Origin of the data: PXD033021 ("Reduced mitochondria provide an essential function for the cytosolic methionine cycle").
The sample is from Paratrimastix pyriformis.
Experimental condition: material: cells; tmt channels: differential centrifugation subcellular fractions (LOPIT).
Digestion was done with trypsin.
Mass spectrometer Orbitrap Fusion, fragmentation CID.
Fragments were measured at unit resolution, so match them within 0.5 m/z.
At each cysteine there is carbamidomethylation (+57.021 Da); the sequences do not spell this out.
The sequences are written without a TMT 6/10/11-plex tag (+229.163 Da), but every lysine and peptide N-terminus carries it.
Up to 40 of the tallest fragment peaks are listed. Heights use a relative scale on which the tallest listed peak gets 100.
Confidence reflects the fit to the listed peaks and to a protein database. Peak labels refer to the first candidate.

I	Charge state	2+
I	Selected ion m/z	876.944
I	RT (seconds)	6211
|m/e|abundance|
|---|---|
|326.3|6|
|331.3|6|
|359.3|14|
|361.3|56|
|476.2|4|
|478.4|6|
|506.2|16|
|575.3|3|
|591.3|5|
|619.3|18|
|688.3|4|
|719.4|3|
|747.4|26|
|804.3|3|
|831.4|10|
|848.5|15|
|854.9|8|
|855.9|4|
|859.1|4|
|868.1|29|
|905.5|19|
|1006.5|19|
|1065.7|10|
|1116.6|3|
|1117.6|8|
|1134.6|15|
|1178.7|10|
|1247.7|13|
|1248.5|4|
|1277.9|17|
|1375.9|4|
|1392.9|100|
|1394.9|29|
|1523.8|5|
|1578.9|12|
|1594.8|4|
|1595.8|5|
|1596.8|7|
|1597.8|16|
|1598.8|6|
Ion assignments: 361.3 is y3+, 476.2 is y4+, 575.3 is y5+, 688.3 is y6+, 1006.5 is y9+, 1134.6 is y10+, 1247.7 is y11+, 1394.9 is y12+, 359.3 is b1+, 506.2 is b2+, 619.3 is b3+, 747.4 is b4+, 1065.7 is b7+, 1178.7 is b8+, 1277.9 is b9+, 1392.9 is b10+, 1578.9 is b12+, 1116.6 is y10-H2O+, 1117.6 is y10-NH3+, 1375.9 is b10-NH3+, 331.3 is a1+, 478.4 is a2+, 591.3 is a3+, 719.4 is a4+, 831.4 is b5-NH3+ or y7-NH3+, 848.5 is y7+ or b5+, 905.5 is y8+ or b6+, 868.1 is precursor-H2O++, 1248.5 is y11+ M+1
Putative IDs: {"EFLQTGCLVDGER": "99%"}
Mods: only the fixed ones; Calculated mass: 1751.8715 Da; Matched intensity: 88%; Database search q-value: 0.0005; Protein match: DUF541 domain-containing protein (PAPYR_2589, A0ABQ8UTR7); Position in protein: 129-141; Protein's organism: Paratrimastix pyriformis; Order not shown by the fragments: T5-C7, G11-E12